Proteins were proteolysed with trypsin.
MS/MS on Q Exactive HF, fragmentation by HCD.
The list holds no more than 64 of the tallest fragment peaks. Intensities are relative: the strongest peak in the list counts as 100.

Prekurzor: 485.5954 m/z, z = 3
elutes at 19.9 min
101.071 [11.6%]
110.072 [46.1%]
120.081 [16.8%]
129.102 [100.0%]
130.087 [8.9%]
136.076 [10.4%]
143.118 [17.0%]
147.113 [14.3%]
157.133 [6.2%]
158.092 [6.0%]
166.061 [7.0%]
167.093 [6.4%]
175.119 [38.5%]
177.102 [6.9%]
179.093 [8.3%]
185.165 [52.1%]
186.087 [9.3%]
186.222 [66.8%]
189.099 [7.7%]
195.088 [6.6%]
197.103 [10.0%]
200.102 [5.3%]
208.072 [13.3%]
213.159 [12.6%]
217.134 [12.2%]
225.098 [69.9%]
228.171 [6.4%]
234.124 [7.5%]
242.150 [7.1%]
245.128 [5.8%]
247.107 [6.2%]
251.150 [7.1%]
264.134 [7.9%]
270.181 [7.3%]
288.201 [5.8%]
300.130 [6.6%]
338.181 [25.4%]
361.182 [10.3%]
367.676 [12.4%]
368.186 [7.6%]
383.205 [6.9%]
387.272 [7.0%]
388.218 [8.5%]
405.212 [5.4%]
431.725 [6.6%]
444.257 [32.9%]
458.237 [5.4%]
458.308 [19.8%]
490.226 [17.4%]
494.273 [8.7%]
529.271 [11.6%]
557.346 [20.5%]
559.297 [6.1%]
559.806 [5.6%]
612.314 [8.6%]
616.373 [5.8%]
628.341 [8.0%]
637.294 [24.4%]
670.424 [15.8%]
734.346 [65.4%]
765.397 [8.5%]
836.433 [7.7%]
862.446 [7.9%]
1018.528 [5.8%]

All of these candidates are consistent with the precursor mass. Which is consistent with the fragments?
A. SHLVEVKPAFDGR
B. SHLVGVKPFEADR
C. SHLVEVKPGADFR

B, SHLVGVKPFEADR.

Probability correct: 0.99
Annotated peaks: [(175.119, "y1 +R"), (361.182, "y3 +AD"), (490.226, "y4 +E"), (637.294, "y5 +F"), (734.346, "y6 +P"), (367.676, "y6^2"), (862.446, "y7 +K"), (431.725, "y7^2"), (1018.528, "y9 +GV"), (559.297, "y10^2 +V"), (225.098, "b2 +SH"), (338.181, "b3 +L"), (494.273, "b5 +VG"), (158.092, "y1-NH3"), (197.103, "a2"), (270.181, "internal LVG"), (110.072, "H immonium"), (120.081, "F immonium")]